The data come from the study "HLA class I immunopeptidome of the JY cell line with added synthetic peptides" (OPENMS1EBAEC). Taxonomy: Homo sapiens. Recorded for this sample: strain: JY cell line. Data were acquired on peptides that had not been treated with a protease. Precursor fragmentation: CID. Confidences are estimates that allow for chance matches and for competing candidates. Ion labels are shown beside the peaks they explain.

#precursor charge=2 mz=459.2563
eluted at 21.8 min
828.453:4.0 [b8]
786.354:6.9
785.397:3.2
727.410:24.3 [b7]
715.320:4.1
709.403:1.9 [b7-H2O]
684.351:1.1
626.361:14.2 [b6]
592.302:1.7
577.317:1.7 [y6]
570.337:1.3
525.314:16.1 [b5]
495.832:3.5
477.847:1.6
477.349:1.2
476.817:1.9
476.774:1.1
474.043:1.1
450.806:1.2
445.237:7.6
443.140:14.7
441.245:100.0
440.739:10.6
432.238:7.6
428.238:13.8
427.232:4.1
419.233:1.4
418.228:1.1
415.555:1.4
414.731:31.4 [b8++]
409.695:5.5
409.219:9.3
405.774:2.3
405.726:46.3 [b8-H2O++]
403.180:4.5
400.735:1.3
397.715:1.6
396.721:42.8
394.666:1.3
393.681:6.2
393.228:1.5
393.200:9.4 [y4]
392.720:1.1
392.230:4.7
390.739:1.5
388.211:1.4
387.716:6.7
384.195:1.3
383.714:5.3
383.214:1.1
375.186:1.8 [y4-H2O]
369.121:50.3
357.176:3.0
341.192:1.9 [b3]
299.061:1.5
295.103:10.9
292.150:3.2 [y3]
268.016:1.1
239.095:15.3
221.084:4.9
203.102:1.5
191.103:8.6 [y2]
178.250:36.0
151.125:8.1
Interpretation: SPRIATTTA (confidence 99%)
PTMs: none
Error: +0.3 ppm
Matched intensity: 28%
Cleavages seen: 5 of 8
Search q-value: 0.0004
Protein match: Nuclear mitotic apparatus protein 1 (NUMA1, Q14980)
Observed mass: 916.498 Da